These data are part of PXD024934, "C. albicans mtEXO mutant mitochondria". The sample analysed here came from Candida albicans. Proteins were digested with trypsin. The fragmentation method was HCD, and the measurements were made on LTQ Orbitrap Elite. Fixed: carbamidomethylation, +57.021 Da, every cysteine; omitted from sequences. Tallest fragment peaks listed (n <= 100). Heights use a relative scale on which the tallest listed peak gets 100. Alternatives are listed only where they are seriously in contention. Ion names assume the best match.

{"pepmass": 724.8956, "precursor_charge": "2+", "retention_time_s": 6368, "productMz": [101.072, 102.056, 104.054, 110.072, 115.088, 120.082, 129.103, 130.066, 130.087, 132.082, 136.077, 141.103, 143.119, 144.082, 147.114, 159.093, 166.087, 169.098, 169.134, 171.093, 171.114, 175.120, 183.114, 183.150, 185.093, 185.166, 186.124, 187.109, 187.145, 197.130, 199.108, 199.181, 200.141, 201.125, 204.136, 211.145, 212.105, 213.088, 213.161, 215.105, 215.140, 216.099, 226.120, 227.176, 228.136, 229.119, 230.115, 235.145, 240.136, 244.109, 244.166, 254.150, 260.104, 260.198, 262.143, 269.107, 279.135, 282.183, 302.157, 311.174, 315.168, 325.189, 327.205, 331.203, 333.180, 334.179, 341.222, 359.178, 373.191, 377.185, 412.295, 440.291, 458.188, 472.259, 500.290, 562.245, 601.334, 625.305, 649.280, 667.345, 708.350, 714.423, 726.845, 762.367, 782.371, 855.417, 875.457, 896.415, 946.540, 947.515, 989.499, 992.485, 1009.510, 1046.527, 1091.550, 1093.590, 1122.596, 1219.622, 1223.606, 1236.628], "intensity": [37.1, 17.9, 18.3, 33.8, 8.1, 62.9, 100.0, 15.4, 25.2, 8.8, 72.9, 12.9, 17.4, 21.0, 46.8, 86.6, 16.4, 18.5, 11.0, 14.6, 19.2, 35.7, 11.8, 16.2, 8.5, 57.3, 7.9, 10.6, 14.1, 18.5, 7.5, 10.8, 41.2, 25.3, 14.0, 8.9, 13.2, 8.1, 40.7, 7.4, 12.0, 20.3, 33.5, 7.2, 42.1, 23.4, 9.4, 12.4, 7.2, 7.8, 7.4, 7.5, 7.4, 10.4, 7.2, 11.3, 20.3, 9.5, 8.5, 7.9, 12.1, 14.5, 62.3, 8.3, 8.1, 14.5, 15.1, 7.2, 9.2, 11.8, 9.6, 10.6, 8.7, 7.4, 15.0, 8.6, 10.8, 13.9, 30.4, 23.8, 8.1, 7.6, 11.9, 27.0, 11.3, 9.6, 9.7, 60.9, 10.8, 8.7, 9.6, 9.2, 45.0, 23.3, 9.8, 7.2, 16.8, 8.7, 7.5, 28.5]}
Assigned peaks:
  102.056 E immonium
  136.077 Y immonium
  175.120 y1
  185.166 a2
  213.161 b2
  327.205 b3
  341.222 int LNL
  412.295 a4
  440.291 b4
  667.345 y5
  782.371 y6
  896.415 y7
  1009.510 y8
  1236.628 y10
Shortlist:
1) VLNLINDSEYLR (confidence 99%)
Mods: none; Formula: C64H105N17O21; Monoisotopic mass: 1447.7671 Da; Precursor error: +6.6 ppm; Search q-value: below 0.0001; From protein: Uncharacterized protein (CAALFM_C404760CA, A0A1D8PM63); Protein positions: 182-193; Species: Candida albicans; Neutral mass: 1447.777 Da; Order not shown by the fragments: V1-L2, S8-L11
Another precursor seems to contribute: VDWGNLLSNDEGK, charge 2, m/z 723.85; its peaks: y1 147.114, y2 204.136, b2 215.105, y3 333.180, y6 649.280, y7 762.367, y8 875.457, y9 989.499